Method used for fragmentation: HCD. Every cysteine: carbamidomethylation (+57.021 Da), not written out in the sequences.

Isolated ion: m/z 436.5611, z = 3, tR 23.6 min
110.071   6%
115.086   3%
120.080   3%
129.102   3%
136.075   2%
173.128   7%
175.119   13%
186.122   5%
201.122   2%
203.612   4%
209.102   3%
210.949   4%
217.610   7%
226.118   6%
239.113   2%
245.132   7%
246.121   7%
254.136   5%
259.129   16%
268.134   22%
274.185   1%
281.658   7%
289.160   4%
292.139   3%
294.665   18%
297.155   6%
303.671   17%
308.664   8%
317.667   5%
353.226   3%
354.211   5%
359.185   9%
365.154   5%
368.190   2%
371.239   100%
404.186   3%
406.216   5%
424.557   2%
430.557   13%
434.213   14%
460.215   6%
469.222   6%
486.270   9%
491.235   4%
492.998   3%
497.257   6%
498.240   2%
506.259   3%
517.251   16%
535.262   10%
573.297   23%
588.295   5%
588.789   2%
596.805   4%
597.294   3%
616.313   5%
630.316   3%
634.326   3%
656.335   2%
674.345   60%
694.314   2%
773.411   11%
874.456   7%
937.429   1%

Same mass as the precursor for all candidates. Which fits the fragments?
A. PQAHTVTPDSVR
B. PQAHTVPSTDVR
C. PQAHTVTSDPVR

Answer: C

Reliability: 0.99
Peak identities: y1 (175.119), y2 (274.185), y3 (371.239), y3^2+ (186.122), y4 (486.270), y5 (573.297), y6 (674.345), y7 (773.411), y8 (874.456), y9^2+ (506.259), b2 (226.118), b3 (297.155), b4 (434.213), b4^2+ (217.610), b5 (535.262), b5^2+ (268.134), b6 (634.326), b6^2+ (317.667), b7^2+ (368.190), b9 (937.429), b9^2+ (469.222), y3-H2O (353.226), y3-NH3 (354.211), y6-H2O (656.335), y9-H2O^2+ (497.257), y11-H2O^2+ (596.805), y11-NH3^2+ (597.294), b4-NH3^2+ (209.102), b5-H2O (517.251), b5-H2O^2+ (259.129), b6-H2O (616.313), b6-H2O^2+ (308.664), b7-H2O^2+ (359.185), b9-H2O^2+ (460.215), a4 (406.216), precursor-H2O^3+ (430.557), internal TV-CO (173.128), internal TV (201.122), internal HT (239.113), H immonium (110.071)